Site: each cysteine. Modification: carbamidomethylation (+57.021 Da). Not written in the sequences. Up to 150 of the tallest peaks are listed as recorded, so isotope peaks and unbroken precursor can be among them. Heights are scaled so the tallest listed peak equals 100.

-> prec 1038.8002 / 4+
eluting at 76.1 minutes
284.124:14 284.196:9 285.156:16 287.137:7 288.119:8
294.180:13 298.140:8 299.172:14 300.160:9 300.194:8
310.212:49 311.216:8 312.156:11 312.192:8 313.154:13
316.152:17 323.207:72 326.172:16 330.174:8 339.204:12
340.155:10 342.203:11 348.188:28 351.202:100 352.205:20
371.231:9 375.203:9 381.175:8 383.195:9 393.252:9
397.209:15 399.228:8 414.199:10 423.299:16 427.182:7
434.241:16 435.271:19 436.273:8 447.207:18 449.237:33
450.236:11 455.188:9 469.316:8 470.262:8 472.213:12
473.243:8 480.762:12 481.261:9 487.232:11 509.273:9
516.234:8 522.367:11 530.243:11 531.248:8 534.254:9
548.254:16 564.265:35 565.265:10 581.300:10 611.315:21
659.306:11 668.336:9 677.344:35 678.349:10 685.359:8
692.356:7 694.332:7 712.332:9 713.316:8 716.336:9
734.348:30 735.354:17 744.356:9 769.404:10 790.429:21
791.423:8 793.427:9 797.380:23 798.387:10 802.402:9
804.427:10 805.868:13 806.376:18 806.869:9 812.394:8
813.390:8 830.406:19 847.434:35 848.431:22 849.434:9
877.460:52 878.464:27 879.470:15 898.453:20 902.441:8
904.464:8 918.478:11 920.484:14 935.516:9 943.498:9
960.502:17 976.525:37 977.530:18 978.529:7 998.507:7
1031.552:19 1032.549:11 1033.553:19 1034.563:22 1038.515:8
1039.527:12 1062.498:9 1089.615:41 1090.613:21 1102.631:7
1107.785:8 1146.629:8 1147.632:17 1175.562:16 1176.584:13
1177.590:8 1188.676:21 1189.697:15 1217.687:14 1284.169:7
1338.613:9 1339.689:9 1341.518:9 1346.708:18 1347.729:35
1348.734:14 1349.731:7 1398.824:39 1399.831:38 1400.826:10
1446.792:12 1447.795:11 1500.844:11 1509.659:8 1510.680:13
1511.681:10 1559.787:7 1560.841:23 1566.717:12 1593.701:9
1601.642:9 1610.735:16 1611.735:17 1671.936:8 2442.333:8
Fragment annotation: 348.188 [y3]; 449.237 [y4]; 564.265 [y5]; 677.344 [y6]; 790.429 [y7]; 877.460 [y8]; 976.525 [y9]; 1089.615 [y10]; 1188.676 [y11]; 1398.824 [y13]; 434.241 [b3]; 734.348 [b6]; 847.434 [b7]; 960.502 [b8]; 480.762 [b8(2+)]; 1031.552 [b9]; 330.174 [y3-H2O]; 716.336 [b6-H2O]; 830.406 [b7-NH3]; 943.498 [b8-NH3]; 294.180 [int. TPL-H2O]; 300.194 [int. IVS]; 310.212 [int. PLV]; 312.192 [int. TPL]; 342.203 [int. DLI]; 351.202 [int. PPGV]; 414.199 [int. QGDL]; 423.299 [int. PLVI]; 472.213 [int. K[Carbamyl]QGD]; 522.367 [int. PLVIV]; 548.254 [int. PYWT]; 611.315 [int. PPGVPY]; 311.216 [int. PLV iso1]; 352.205 [int. PPGV iso1]; 481.261 [b8(2+) iso1]; 565.265 [y5 iso1]; 678.349 [y6 iso1]; 735.354 [b6 iso1]; 848.431 [b7 iso1]; 849.434 [b7 iso2]; 878.464 [y8 iso1]; 879.470 [y8 iso2]; 977.530 [y9 iso1]; 978.529 [y9 iso2]; 1032.549 [b9 iso1]; 1090.613 [y10 iso1]; 1399.831 [y13 iso1]; 1400.826 [y13 iso2]
Peptide call: YVK[Carbamyl]QGDLIAIPPGVPYWTYNYGNTPLVIVSLLDTSNK
Conf.: 40%
Observed mass: 4151.172 Da

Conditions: The peptides come from proteins digested with trypsin. Ion dissociation was performed by HCD.